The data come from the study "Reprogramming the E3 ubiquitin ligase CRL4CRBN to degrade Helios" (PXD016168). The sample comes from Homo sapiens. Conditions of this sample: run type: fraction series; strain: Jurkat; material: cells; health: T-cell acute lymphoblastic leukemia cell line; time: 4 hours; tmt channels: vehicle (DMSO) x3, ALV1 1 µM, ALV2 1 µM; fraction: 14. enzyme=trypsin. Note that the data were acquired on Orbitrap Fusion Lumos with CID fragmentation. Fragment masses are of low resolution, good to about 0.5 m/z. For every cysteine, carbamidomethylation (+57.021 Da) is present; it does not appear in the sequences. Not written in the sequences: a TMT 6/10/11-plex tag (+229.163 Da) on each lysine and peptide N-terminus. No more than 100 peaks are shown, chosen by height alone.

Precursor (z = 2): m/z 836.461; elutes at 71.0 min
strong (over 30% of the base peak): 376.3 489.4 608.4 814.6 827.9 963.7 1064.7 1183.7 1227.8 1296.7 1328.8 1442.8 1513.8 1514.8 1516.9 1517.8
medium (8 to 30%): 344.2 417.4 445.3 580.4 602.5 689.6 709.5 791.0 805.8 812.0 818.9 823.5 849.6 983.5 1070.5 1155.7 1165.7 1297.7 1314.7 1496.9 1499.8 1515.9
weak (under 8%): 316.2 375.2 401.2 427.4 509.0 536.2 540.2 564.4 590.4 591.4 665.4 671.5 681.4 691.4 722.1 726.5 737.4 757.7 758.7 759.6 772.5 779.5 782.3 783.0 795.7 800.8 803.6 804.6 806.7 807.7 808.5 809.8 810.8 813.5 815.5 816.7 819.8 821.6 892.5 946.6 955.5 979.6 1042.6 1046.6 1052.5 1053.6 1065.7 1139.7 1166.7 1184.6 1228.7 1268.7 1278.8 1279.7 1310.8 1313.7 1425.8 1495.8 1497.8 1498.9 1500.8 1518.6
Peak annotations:
376.3	y1+ +K
489.4	y2+ +I
602.5	y3+ +L
689.6	y4+ +S
849.6	y5+ +C
963.7	y6+ +N
1064.7	y7+ +T
1227.8	y8+ +Y
1328.8	y9+ +T
344.2	b1+ +N
445.3	b2+ +T
608.4	b3+ +Y
709.5	b4+ +T
823.5	b5+ +N
983.5	b6+ +C
1070.5	b7+ +S
1183.7	b8+ +L
1296.7	b9+ +I
671.5	y4-H2O+
946.6	y6-NH3+
1046.6	y7-H2O+
1310.8	y9-H2O+
427.4	b2-H2O+
590.4	b3-H2O+
691.4	b4-H2O+
1052.5	b7-H2O+
1165.7	b8-H2O+
1278.8	b9-H2O+
1279.7	b9-NH3+
316.2	a1+
417.4	a2+
580.4	a3+
681.4	a4+
955.5	a6+
1042.6	a7+
1155.7	a8+
1268.7	a9+
827.9	prec-H2O++
1065.7	y7+ isotope
1184.6	b8+ isotope
1228.7	y8+ isotope
1297.7	b9+ isotope
Rank 1: NTYTNCSLIK
ID confidence: high
Modified residues: only the fixed ones
Calculated mass: 1670.9067 Da
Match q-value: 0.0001
Protein: Cyclin-dependent kinase 8 (CDK8, P49336)
Protein positions: 286-295
Species: Homo sapiens
Neutral mass: 1670.907 Da
Residues the ladder does not order: none